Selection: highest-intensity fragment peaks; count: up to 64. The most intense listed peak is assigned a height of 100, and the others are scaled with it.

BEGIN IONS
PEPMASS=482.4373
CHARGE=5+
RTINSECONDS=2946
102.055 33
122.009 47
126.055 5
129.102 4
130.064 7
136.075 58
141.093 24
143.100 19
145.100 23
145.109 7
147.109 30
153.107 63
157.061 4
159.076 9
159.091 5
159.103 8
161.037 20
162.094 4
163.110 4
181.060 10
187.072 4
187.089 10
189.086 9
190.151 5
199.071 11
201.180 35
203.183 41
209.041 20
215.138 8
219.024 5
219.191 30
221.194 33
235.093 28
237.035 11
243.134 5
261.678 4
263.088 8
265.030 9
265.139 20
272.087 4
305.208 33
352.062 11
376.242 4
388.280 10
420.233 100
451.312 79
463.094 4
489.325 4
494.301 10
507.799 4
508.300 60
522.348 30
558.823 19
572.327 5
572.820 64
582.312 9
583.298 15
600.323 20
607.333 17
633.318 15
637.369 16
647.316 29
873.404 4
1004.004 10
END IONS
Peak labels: 102.055 [imm(E)]; 136.075 [imm(Y)]; 261.678 [y2++]; 305.208 [tag ion]; 420.233 [b1]; 451.312 [y1]; 508.300 [b3++]; 522.348 [y2]; 572.820 [b4++]; 583.298 [b2]; 637.369 [y3]; 647.316 [b5++]; 873.404 [y5]
Candidate: (+304.21)-DYK(+304.21)EC(+45.99)IESC(+45.99)DAK(+304.21)
Reliability: secure
Mods: an iTRAQ 8-plex tag on the N-terminus, an iTRAQ 8-plex tag on K3, methylthio (MMTS) blocking on C5, methylthio (MMTS) blocking on C9 and an iTRAQ 8-plex tag on K12; Calculated monoisotopic mass: 2407.1660 Da; Intensity explained: 42%; Backbone bonds with an ion: 9 of 11; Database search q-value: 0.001

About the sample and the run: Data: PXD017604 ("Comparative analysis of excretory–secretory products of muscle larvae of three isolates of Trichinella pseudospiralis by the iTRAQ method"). Sampled organism(s): Trichinella pseudospiralis. Excretory-secretory products of muscle larvae from three geographic isolates of Trichinella pseudospiralis (Russia, USA, Australia) were compared by iTRAQ-based quantitative proteomics. Each isolate was labelled with two iTRAQ channels, and all six were pooled, so every run holds all isolates. Recorded for this sample: material: excretory-secretory products of muscle larvae; time: muscle larva stage; isolates mixed: USA, Australia, Russia (2 channels each). Proteolysis was carried out with trypsin. The mass spectrometer used for acquisition was Q Exactive.